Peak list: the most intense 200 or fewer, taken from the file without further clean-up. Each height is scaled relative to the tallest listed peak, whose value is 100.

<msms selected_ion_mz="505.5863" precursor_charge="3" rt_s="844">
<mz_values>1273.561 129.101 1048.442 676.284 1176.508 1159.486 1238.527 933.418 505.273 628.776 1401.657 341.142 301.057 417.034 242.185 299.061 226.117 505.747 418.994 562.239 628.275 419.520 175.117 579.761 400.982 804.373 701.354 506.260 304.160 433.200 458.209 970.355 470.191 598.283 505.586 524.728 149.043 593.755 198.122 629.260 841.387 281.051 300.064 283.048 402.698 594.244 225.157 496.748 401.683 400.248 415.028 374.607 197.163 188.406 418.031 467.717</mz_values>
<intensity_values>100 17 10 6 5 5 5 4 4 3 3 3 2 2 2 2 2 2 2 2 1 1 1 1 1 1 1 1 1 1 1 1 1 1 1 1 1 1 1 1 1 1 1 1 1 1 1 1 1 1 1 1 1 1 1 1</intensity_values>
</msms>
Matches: {"LKPQDEKNEEER": "99%"}
Modified residues: none
Share of listed intensity explained: 74%
Bonds covered: 11 of 11
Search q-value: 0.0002
Species: Drosophila melanogaster
Neutral mass: 1513.737 Da
Order taken from the database: none
Fragment ions: 175.117 is y1 | 198.122 is internal PQ-CO | 225.157 is b2-NH3 | 226.117 is internal PQ | 242.185 is b2 | 304.160 is y2 | 341.142 is internal PQD | 402.698 is y6^2+ | 433.200 is y3 | 458.209 is y7-H2O^2+ | 505.586 is prec^3+ | 524.728 is y8^2+ | 562.239 is y4 | 579.761 is y9-H2O^2+ | 598.283 is internal PQDEK | 628.275 is y10-H2O^2+ | 628.776 is y10-NH3^2+ | 676.284 is y5 | 804.373 is y6 | 933.418 is y7 | 1048.442 is y8 | 1159.486 is y9-NH3 | 1176.508 is y9 | 1273.561 is y10 | 1401.657 is y11

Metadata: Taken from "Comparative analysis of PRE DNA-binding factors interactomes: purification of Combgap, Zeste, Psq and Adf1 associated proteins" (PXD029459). The sample originates from Drosophila melanogaster. Sample conditions: strain: S2 cells; material: nuclear extract; extract: immunoprecipitation eluate. Peptides were produced with trypsin as the protease. Measured on Orbitrap Fusion Lumos.